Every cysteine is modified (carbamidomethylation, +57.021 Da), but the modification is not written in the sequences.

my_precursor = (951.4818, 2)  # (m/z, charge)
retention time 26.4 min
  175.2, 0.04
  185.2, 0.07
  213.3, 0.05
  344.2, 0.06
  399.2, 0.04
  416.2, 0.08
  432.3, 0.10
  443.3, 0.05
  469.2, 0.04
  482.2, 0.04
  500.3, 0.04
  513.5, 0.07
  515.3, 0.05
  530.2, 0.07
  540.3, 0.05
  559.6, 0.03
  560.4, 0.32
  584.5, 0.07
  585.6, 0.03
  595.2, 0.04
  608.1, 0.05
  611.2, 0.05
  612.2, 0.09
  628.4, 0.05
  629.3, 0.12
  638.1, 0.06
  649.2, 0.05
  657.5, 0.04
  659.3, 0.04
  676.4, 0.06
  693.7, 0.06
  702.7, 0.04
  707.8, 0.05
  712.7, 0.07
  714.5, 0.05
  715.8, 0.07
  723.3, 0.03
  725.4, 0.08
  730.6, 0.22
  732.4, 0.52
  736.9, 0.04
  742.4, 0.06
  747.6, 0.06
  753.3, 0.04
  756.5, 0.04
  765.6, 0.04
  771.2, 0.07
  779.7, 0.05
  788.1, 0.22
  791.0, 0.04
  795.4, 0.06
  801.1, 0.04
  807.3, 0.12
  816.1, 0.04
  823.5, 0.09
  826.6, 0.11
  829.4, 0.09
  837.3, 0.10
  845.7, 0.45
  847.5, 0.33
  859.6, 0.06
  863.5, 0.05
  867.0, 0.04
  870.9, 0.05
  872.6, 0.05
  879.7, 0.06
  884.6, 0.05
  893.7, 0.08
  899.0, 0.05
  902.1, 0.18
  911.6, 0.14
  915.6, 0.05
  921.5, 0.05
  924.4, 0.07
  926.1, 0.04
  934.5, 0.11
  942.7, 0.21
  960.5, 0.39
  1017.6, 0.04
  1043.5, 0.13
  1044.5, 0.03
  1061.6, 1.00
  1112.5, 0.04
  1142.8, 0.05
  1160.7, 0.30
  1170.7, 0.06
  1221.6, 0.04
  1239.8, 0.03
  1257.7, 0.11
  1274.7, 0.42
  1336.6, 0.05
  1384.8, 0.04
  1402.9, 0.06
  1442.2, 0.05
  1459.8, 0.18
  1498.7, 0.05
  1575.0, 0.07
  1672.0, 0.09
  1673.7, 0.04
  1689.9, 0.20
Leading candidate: VLN(+0.98)DGQNVTLDGDKGTVR - confident, 98%
Modified residues: deamidation on N3
Calculated monoisotopic mass: 1900.9490 Da
Matched intensity: 62%
Observed mass: 1900.949 Da
Labelled peaks:
y1+ 175.2
y4+ 432.3
y5+ 560.4
y7+ 732.4
y8+ 847.5
y9+ 960.5
y10+ 1061.6
y11+ 1160.7
y12+ 1274.7
y13+ 1402.9
y14+ 1459.8
y14++ 730.6
y15+ 1575.0
y15++ 788.1
y16+ 1689.9
y16++ 845.7
y17++ 902.1
b2+ 213.3
b4+ 443.3
b5+ 500.3
b6+ 628.4
b7+ 742.4
b11+ 1170.7
y8-H2O+ 829.4
y10-H2O+ 1043.5
y12-NH3+ 1257.7
y13-H2O+ 1384.8
b5-H2O+ 482.2
b7-NH3+ 725.4
b8-H2O+ 823.5
b9-H2O+ 924.4
a2+ 185.2
parent-H2O++ 942.7

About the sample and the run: Sample details: run type: fraction series; organism: Candidatus Nanohaloarchaeum antarcticus with Halorubrum lacusprofundi (enrichment co-culture); material: cells (whole cell protein extract); extract: SDS-PAGE gel slice, in-gel trypsin digest; fraction: gel slice 95-175 kDa. Digested with trypsin. Recorded on Orbitrap Fusion Lumos. Expect fragment mass errors of up to 0.5 m/z.